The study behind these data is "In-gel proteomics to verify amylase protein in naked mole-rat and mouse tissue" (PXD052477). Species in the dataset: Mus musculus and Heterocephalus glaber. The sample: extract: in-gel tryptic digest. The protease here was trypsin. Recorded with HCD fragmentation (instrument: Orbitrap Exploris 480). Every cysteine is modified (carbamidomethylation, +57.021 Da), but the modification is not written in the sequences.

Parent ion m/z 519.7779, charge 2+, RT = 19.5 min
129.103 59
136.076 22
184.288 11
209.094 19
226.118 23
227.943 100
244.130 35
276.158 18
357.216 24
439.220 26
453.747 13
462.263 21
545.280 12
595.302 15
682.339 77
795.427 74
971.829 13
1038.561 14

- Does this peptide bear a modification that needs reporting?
  Nope.

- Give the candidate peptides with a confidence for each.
  DKLSGVYEK [99%]

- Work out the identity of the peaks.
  {"129.103": "y1-H2O", "136.076": "imm. Y", "226.118": "b2-H2O", "244.130": "b2", "276.158": "y2", "357.216": "b3", "439.220": "y3", "453.747": "y8-NH3^2", "462.263": "y8^2", "595.302": "y5", "682.339": "y6", "795.427": "y7"}

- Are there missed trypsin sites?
  Missed cleavages: 1; C-terminal to K2.

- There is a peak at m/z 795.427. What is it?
  Ion: y7. m/z: 795.427. Corresponds to the last 7 residues (LSGVYEK), charge 1+.

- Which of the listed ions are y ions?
  y2, y3, y5, y6, y7 and y8.